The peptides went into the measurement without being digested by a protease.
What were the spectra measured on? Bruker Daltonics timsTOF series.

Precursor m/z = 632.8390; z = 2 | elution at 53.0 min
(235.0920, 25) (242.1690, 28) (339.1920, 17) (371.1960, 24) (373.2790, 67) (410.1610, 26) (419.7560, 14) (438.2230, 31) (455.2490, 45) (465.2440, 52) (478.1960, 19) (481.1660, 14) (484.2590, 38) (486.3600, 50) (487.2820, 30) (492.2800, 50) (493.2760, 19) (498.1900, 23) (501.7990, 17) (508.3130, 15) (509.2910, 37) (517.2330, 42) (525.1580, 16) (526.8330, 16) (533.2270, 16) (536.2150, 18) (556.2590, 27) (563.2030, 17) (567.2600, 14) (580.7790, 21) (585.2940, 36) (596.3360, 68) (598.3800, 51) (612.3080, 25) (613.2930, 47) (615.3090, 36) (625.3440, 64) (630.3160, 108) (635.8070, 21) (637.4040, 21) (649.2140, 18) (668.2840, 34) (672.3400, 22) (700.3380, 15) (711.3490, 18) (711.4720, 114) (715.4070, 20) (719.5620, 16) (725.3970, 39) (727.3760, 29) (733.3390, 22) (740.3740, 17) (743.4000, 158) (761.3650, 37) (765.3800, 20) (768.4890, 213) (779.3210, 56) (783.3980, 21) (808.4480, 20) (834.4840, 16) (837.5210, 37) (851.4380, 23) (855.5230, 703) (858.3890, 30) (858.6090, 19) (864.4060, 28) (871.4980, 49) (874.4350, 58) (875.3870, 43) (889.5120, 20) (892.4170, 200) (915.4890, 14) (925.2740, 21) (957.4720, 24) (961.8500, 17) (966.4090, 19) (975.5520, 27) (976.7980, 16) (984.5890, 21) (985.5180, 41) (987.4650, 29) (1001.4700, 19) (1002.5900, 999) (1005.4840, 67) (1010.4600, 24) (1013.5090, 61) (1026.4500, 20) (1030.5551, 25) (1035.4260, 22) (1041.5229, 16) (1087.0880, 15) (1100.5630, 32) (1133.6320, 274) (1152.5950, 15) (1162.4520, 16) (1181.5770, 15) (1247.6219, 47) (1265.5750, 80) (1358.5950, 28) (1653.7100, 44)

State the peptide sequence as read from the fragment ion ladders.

The precursor sits at m/z 632.8390 with charge 2+, so the neutral mass is 1263.663 Da.

y series, read from the C-terminus, beginning at water plus a proton (19.018):
y 373.2790: +354.2612 = a gap that this step does not resolve
y 486.3600: +113.0810 = L/I
y 711.4720: +225.1120 = a gap (could be P + Q, in either order)
y 768.4890: +57.0170 = G
y 855.5230: +87.0340 = S
y 1002.5900: +147.0670 = F
y 1133.6320: +131.0420 = M
From the final y ion to the whole peptide (MH+): 131.04 = M

Reading the b ions from the N-terminus, with a proton (1.007) as the start:
b 779.3210: +778.3137 = a gap that this step does not resolve
b 1005.4840: +226.1630 = perhaps L/I + L/I
What is left from the last b ion to MH+ less water: 241.18 = a gap (could be K + L/I, in either order)

From b 1005.4840, y 373.2790 and the neutral mass: 113.08 = L/I

Result: MMFSG[225.1120 Da]LL[241.18 Da], incomplete where a mass is shown. Mass does not tell L from I, so L stands for either.

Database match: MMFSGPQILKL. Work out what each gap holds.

Gap 225.1120 -> PQ (225.111)
Gap 241.18 -> KL (241.179)
The peptide's calculated mass is 1263.672 Da.

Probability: 0.99
Fragment assignments: 1002.59 y(9), 855.52 y(8), 1133.63 y(10), 768.49 y(7), 711.47 y(6), 373.28 y(3), 1005.48 b(9), 779.32 b(7), 486.36 y(4), 837.52 y(8)-18, 987.47 b(9)-18, 235.09 a(2), 984.59 y(9)-18, 501.80 y(9)^2, 419.76 y(8)-17^2